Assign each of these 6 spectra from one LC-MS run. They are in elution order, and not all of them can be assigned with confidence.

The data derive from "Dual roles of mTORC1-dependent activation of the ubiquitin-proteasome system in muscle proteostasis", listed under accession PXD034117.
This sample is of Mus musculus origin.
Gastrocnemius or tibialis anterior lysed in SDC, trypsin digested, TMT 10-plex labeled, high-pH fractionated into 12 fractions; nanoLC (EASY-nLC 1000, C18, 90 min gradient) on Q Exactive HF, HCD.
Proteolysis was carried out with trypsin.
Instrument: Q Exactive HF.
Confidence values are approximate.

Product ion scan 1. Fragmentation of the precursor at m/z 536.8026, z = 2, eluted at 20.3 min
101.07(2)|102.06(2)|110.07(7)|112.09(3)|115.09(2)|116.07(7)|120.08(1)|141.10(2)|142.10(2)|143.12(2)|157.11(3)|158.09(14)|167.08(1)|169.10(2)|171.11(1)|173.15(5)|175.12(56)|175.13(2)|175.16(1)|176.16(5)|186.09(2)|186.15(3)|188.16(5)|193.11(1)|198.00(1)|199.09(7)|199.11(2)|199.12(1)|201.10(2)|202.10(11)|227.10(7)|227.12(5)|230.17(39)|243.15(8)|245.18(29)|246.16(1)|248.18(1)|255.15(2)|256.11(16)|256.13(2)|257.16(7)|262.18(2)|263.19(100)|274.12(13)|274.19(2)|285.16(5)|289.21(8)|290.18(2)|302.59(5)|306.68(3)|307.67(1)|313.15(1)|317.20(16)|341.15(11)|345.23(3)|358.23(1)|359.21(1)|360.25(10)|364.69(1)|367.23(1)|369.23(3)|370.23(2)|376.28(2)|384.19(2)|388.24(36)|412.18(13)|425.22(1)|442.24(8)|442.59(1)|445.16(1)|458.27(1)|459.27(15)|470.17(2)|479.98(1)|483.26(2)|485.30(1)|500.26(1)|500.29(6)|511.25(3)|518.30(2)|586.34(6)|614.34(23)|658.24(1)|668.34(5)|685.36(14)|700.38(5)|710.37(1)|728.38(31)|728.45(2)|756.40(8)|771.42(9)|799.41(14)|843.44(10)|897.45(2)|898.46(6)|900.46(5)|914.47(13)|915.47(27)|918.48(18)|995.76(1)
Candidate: (tmt)-SAPENAVR
Estimated confidence: very strong
Error: +2.9 ppm
Peptide ends: one end was not made by the enzyme
Peaks accounted for: [(102.06, "imm E"), (112.09, "imm R-17"), (157.11, "y1-18"), (158.09, "y1-17"), (175.12, "y1"), (230.17, "tag ion"), (257.16, "y2-17"), (274.19, "y2"), (285.16, "internal NAV"), (289.21, "a1"), (317.20, "b1"), (341.15, "internal PEN"), (345.23, "y3"), (360.25, "a2"), (370.23, "b2-18"), (388.24, "b2"), (412.18, "internal APEN"), (442.24, "y4-17"), (459.27, "y4"), (485.30, "b3"), (511.25, "internal PENAV"), (586.34, "a4"), (614.34, "b4"), (668.34, "y6-17"), (685.36, "y6"), (700.38, "a5"), (710.37, "b5-18"), (728.38, "b5"), (756.40, "y7"), (771.42, "a6"), (799.41, "b6")]

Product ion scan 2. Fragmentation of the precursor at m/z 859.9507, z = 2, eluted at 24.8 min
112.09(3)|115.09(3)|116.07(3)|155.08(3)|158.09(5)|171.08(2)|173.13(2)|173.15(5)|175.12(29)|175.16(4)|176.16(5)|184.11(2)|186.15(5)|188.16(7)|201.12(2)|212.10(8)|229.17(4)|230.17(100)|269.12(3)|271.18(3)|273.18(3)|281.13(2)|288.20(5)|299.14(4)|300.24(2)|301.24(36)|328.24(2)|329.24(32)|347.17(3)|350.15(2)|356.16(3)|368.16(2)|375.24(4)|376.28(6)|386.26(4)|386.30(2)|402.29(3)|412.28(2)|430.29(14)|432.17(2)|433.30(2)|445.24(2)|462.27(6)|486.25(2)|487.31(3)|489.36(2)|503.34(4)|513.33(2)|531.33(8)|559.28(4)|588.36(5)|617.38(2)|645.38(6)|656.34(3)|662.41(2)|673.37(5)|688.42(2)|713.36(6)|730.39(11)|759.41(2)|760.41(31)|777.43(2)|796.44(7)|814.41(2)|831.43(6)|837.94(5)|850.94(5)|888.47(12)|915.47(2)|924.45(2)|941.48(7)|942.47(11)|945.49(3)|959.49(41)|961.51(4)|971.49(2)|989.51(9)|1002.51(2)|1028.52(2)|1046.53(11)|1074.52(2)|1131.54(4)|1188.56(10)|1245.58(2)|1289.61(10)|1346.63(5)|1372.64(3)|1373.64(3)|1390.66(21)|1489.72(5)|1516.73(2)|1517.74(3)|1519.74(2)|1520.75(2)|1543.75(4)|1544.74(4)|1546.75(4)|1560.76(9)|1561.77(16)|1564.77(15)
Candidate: (tmt)-VTTGGN(deam)QTGPNSSIR
Estimated confidence: very strong
Error: +4.1 ppm
Peaks accounted for: [(112.09, "imm R-17"), (155.08, "internal GP"), (158.09, "y1-17"), (173.13, "internal SI-28"), (175.12, "y1"), (184.11, "internal PN-28"), (201.12, "internal SI"), (212.10, "internal PN"), (230.17, "tag ion"), (269.12, "internal GPN"), (271.18, "y2-17"), (281.13, "internal PNS-18"), (288.20, "y2"), (299.14, "internal PNS"), (301.24, "a1"), (329.24, "b1"), (356.16, "internal GPNS"), (375.24, "y3"), (402.29, "a2"), (412.28, "b2-18"), (430.29, "b2"), (445.24, "y4-17"), (462.27, "y4"), (503.34, "a3"), (513.33, "b3-18"), (531.33, "b3"), (559.28, "y5-17"), (588.36, "b4"), (617.38, "a5"), (645.38, "b5"), (656.34, "y6-17"), (673.37, "y6"), (713.36, "y7-17"), (730.39, "y7"), (760.41, "b6"), (814.41, "y8-17"), (831.43, "y8"), (850.94, "precursor-18^2"), (888.47, "b7"), (941.48, "y9-18"), (942.47, "y9-17"), (959.49, "y9"), (961.51, "a8"), (971.49, "b8-18"), (989.51, "b8"), (1028.52, "b9-18"), (1046.53, "b9"), (1074.52, "y10"), (1131.54, "y11"), (1188.56, "y12"), (1289.61, "y13"), (1372.64, "y14-18"), (1373.64, "y14-17"), (1390.66, "y14")]

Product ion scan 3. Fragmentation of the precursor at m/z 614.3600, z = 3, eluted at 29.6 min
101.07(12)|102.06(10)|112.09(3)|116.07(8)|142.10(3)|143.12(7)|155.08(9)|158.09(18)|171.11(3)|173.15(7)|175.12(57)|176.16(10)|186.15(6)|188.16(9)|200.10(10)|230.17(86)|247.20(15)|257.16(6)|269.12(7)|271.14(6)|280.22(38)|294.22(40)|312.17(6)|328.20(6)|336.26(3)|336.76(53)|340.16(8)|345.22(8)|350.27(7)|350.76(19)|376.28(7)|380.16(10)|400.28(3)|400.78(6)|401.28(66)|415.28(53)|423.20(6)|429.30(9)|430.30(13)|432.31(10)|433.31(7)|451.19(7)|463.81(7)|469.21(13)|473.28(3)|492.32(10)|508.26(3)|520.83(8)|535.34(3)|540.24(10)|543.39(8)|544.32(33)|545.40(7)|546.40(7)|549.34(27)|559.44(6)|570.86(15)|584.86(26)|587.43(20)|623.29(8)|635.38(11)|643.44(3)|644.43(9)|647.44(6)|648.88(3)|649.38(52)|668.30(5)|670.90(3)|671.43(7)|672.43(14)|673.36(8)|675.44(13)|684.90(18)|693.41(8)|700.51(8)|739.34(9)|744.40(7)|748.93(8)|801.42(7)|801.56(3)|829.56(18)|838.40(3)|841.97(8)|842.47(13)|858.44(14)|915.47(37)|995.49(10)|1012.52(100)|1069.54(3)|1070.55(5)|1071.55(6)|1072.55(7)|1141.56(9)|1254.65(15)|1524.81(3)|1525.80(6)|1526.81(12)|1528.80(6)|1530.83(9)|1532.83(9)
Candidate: (tmt)-K(tmt)LEPGGGAEAQAVR
Estimated confidence: very strong
Error: +0.5 ppm
Peptide ends: one end was not made by the enzyme
Peaks accounted for: [(101.07, "imm Q"), (102.06, "imm E"), (112.09, "imm R-17"), (143.12, "internal AV-28"), (155.08, "internal PG"), (158.09, "y1-17"), (171.11, "internal AV"), (175.12, "y1"), (200.10, "internal AQ"), (230.17, "tag ion"), (257.16, "y2-17"), (269.12, "internal PGGG"), (271.14, "internal AQA"), (294.22, "b1^2"), (328.20, "y3-17"), (340.16, "internal PGGGA"), (345.22, "y3"), (350.76, "b2^2"), (415.28, "b3^2"), (463.81, "b4^2"), (469.21, "internal PGGGAE"), (473.28, "y4"), (492.32, "b5^2"), (520.83, "b6^2"), (544.32, "y5"), (549.34, "b7^2"), (559.44, "a1"), (584.86, "b8^2"), (587.43, "b1"), (649.38, "b9^2"), (673.36, "y6"), (684.90, "b10^2"), (700.51, "b2"), (744.40, "y7"), (748.93, "b11^2"), (801.42, "y8"), (801.56, "a3"), (829.56, "b3"), (858.44, "y9"), (915.47, "y10"), (995.49, "y11-17"), (1012.52, "y11"), (1141.56, "y12"), (1254.65, "y13")]

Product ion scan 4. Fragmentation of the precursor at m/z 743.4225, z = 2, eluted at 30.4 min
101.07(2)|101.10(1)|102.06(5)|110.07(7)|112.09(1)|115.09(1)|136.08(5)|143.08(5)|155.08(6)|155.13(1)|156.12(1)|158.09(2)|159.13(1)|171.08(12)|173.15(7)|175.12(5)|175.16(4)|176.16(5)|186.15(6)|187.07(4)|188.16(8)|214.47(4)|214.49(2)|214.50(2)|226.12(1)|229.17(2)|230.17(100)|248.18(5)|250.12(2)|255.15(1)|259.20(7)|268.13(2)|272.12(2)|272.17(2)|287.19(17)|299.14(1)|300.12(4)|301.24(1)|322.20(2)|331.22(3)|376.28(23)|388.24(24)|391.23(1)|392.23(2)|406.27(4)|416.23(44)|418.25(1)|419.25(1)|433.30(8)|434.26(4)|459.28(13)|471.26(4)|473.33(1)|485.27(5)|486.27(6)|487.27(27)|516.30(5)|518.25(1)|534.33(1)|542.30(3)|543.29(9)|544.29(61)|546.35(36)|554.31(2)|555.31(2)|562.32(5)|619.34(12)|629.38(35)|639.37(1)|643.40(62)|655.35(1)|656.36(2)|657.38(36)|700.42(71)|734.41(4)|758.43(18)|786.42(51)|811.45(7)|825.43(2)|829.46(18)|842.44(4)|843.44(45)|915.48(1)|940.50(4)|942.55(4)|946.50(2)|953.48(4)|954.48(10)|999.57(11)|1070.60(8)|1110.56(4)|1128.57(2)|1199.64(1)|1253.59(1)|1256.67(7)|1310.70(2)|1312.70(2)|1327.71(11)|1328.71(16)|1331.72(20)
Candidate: (tmt)-GEAGLEGPP(ox)GK(tmt)
Estimated confidence: strong
Error: +4.3 ppm
Peaks accounted for: [(102.06, "imm E"), (143.08, "internal P(ox)G-28"), (155.08, "internal GP"), (171.08, "internal P(ox)G"), (187.07, "internal EG"), (230.17, "tag ion"), (259.20, "a1"), (268.13, "internal GPP(ox)"), (287.19, "b1"), (376.28, "y1"), (388.24, "a2"), (416.23, "b2"), (433.30, "y2"), (459.28, "a3"), (487.27, "b3"), (516.30, "a4"), (544.29, "b4"), (546.35, "y3"), (629.38, "a5"), (639.37, "b5-18"), (643.40, "y4"), (657.38, "b5"), (700.42, "y5"), (734.41, "precursor-18^2"), (758.43, "a6"), (786.42, "b6"), (811.45, "y6-18"), (825.43, "b7-18"), (829.46, "y6"), (843.44, "b7"), (940.50, "b8"), (942.55, "y7"), (999.57, "y8"), (1070.60, "y9"), (1110.56, "b10"), (1199.64, "y10")]

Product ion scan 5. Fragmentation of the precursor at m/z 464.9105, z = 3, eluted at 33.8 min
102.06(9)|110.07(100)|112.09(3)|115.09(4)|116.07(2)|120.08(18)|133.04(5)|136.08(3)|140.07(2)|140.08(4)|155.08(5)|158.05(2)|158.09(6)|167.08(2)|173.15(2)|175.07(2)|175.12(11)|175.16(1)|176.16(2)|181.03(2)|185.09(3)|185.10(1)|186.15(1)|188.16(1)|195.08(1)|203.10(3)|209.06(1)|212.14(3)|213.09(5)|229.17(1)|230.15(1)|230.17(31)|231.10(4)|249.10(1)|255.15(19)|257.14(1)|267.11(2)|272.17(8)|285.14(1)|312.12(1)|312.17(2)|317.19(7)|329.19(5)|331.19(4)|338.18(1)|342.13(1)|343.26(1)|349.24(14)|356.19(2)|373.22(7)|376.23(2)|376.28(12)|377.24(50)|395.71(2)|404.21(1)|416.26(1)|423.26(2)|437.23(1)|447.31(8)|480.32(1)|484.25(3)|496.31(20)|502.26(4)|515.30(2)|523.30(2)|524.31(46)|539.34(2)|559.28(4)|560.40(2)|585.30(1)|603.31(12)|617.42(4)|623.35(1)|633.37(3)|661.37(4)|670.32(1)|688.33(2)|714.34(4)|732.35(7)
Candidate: (tmt)-FFHETETPR
Estimated confidence: very strong
Error: +4.3 ppm
Peaks accounted for: [(102.06, "imm E"), (110.07, "imm H"), (112.09, "imm R-17"), (120.08, "imm F"), (158.09, "y1-17"), (175.12, "y1"), (203.10, "internal ET-28"), (213.09, "internal ET-18"), (230.17, "tag ion"), (231.10, "internal ET"), (249.10, "internal HE-18"), (255.15, "y2-17"), (257.14, "internal FH-28"), (267.11, "internal HE"), (272.17, "y2"), (285.14, "internal FH"), (331.19, "b3^2"), (349.24, "a1"), (356.19, "y3-17"), (373.22, "y3"), (377.24, "b1"), (395.71, "b4^2"), (437.23, "b5-18^2"), (484.25, "y4-18"), (496.31, "a2"), (502.26, "y4"), (524.31, "b2"), (585.30, "y5-18"), (603.31, "y5"), (633.37, "a3"), (661.37, "b3"), (714.34, "y6-18"), (732.35, "y6")]

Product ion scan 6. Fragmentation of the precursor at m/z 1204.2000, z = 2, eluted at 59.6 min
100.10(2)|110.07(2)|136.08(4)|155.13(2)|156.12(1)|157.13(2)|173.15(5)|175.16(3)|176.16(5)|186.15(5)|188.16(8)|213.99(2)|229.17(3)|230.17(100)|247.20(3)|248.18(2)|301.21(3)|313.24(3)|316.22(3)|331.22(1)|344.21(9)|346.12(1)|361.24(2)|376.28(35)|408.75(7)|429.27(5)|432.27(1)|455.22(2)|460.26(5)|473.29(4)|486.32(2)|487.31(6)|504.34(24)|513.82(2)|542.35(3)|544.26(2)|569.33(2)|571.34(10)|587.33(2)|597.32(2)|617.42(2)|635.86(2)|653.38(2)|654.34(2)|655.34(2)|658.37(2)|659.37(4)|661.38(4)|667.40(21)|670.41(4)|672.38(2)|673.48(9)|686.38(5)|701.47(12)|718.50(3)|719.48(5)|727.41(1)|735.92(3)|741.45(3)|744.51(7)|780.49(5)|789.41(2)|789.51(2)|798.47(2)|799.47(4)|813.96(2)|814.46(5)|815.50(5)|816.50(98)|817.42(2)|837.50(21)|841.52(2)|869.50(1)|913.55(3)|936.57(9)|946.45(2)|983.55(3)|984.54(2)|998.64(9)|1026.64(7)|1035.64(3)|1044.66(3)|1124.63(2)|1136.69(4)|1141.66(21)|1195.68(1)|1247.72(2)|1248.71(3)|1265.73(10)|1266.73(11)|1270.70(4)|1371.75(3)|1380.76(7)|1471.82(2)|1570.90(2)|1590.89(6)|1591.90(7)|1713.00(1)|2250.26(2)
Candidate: no peptide assigned